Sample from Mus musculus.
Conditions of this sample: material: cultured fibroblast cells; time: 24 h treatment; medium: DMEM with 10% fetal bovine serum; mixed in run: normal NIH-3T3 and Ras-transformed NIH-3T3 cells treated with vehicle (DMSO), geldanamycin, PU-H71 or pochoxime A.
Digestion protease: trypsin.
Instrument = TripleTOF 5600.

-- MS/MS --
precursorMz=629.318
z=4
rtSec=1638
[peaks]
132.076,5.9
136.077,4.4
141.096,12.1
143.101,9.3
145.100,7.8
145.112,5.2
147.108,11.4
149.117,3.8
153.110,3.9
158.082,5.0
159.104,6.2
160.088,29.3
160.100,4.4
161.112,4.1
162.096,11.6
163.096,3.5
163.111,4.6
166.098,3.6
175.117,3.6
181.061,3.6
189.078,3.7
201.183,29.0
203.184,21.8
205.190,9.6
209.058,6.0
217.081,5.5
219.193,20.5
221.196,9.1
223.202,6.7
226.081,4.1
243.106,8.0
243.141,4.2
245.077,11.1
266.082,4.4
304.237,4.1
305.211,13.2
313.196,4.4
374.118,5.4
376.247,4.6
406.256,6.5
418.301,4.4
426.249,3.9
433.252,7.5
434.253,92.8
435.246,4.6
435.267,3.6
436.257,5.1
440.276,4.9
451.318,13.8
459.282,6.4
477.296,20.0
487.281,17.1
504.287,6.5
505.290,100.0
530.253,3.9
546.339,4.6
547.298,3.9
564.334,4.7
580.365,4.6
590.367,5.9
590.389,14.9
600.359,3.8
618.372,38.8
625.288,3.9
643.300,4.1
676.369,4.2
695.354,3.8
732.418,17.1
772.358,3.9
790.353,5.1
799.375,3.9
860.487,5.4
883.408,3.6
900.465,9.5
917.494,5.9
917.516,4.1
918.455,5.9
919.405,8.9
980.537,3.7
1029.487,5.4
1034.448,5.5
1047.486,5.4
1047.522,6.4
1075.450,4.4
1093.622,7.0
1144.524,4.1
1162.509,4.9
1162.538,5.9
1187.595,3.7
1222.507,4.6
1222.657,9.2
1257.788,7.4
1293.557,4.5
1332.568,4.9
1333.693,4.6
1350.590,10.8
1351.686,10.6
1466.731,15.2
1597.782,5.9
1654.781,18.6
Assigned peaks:
- 451.318: y1
- 580.365: y2
- 426.249: y4++
- 980.537: y5
- 1093.622: y6
- 1222.657: y7
- 1351.686: y8
- 1466.731: y9
- 1597.782: y10
- 799.375: y10++
- 1654.781: y11
- 434.253: b1
- 505.290: b2
- 618.372: b3
- 732.418: b4
- 860.487: b5
- 917.494: b6
- 1333.693: y8-H2O
- 883.408: y12-NH3++
- 487.281: b2-H2O
- 600.359: b3-H2O
- 900.465: b6-NH3
- 406.256: a1
- 477.296: a2
- 590.389: a3
- 217.081: int. DE-CO
- 243.106: int. NQ
- 245.077: int. DE
- 374.118: int. DEE
- 305.211: whole tag
Rank 1: [iTRAQ8plex]-EAINQGMDEELERDEK[iTRAQ8plex]
Certainty: secure
Modified residues: an iTRAQ 8-plex tag on the N-terminus and an iTRAQ 8-plex tag on K16; Elemental formula: C90[13C]14H172N28[15N]2O39S; Monoisotopic mass: 2513.2529 Da; Matched intensity: 51%; Backbone bonds with an ion: 14 of 15; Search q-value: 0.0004; Protein match: Pyruvate dehydrogenase E1 component subunit beta, mitochondrial (Pdhb, Q9D051); Residues: 37-52; Protein's organism: Mus musculus; Order not shown by the fragments: R13-D14